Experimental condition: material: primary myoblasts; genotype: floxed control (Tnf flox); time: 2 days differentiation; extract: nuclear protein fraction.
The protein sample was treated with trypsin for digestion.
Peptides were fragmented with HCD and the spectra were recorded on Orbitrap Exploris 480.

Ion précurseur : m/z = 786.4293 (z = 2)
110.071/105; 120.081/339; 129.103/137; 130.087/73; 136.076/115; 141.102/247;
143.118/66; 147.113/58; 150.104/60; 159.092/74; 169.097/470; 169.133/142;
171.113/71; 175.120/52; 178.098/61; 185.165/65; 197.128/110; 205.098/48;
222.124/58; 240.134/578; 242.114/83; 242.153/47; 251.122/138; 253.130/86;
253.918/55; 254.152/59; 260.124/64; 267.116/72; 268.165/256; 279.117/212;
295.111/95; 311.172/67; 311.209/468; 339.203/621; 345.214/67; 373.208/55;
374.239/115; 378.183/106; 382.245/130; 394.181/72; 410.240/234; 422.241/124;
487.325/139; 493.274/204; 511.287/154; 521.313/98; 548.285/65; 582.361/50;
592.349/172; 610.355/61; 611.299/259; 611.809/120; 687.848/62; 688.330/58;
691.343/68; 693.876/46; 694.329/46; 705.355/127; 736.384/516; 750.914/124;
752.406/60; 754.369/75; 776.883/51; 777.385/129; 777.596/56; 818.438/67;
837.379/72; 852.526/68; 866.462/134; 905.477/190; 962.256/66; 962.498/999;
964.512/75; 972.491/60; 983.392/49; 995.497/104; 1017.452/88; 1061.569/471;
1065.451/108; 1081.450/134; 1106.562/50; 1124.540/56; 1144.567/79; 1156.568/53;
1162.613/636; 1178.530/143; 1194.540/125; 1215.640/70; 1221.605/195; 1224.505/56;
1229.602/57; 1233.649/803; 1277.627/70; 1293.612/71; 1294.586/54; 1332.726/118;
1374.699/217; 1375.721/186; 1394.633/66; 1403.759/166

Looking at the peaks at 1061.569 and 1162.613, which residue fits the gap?
The spacing of 101.044 matches threonine (T), whose residue mass is 101.048.

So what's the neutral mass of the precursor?
First m/z − 1.00728, then × 2: 1570.844 Da.

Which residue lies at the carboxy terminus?
The residue is lysine (K).

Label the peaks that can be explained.
147.11: y1 +K
374.24: y3 +NL
487.33: y4 +L
705.36: y6 +CD
818.44: y7 +I
905.48: y8 +S
962.50: y9 +G
1061.57: y10 +V
1162.61: y11 +T
1233.65: y12 +A
1332.73: y13 +V
1403.76: y14 +A
750.91: y15++ +P
169.10: b2 +AP
240.13: b3 +A
339.20: b4 +V
410.24: b5 +A
511.29: b6 +T
610.36: b7 +V
129.10: y1-H2O
130.09: y1-NH3
688.33: y6-NH3
1215.64: y12-H2O
222.12: b3-H2O
493.27: b6-H2O
592.35: b7-H2O
141.10: a2
311.21: a4
382.25: a5
582.36: a7
143.12: int. AV-CO
171.11: int. AV
268.17: int. PAV

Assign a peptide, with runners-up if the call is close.
APAVATVGSICDLNLK - 0.99

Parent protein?
Filamin-B (Flnb, Q80X90), residues 2105 to 2120.

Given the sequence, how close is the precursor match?
The computed m/z is 786.4267; the error is therefore +3.3 ppm.